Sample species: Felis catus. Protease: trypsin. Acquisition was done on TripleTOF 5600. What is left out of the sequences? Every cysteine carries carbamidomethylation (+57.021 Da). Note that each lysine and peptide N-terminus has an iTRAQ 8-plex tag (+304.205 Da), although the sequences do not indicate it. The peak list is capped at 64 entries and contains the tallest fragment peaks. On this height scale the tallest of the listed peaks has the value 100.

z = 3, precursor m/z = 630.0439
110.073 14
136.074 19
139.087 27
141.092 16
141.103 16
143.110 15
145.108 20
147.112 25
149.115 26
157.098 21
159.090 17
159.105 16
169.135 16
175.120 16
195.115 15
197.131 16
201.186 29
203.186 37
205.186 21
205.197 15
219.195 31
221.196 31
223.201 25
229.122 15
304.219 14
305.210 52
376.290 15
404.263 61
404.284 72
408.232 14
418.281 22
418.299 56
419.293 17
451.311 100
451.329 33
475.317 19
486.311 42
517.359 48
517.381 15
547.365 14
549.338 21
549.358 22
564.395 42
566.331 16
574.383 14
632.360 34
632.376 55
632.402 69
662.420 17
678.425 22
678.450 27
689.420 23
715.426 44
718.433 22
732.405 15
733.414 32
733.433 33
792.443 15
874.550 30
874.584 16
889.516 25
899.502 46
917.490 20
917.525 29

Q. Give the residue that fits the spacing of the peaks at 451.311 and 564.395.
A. The distance between the peaks is 113.084, which fits the residue mass of leucine or isoleucine (L/I), 113.084.

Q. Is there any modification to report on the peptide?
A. Negative.

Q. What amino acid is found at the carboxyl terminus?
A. Lysine, i.e. K.

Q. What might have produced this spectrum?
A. VLDTPSPPVNLK
Assignment confidence: firm

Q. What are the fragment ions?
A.
451.311,y1
404.284,b1
632.402,b3
305.210,whole tag
517.359,b2
899.502,b6-H2O
715.426,b4-H2O
564.395,y2
486.311,y6(2+)
733.433,b4
874.550,y5
917.525,b6
678.450,y3
376.290,a1
547.365,y2-NH3

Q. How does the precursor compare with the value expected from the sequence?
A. Computed m/z 630.0503, giving -10.2 ppm error.

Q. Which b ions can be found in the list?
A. b1, b2, b3, b4 and b6.